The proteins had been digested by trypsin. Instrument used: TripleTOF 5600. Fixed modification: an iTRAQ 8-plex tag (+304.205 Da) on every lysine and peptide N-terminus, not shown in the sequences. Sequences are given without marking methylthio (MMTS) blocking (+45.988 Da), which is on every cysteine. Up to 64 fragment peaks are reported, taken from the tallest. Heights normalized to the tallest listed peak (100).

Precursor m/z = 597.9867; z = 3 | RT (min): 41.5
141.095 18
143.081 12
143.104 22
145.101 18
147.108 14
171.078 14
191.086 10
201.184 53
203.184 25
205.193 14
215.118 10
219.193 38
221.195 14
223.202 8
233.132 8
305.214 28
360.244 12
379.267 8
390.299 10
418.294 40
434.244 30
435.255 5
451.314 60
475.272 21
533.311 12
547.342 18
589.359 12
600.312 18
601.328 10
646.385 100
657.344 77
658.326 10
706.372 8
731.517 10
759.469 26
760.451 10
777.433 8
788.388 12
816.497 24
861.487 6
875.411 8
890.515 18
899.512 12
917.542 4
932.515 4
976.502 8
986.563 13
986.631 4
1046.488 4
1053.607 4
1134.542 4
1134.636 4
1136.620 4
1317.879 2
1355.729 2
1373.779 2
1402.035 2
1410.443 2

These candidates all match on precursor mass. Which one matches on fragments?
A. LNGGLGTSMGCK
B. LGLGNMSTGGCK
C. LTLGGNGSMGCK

Choose A, LNGGLGTSMGCK. Tally of matched b and y ions: 11 for A, 6 for B and 8 for C.

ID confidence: almost certain, 99%
Interpreted peaks:
- b4, 646.385
- y3, 657.344
- y1, 451.314
- b1, 418.294
- whole tag, 305.214
- b5, 759.469
- b6, 816.497
- y2, 600.312
- b8-H2O, 986.563
- b3, 589.359
- y4, 788.388
- b7-H2O, 899.512
- a1, 390.299
- y5, 875.411
- b7, 917.542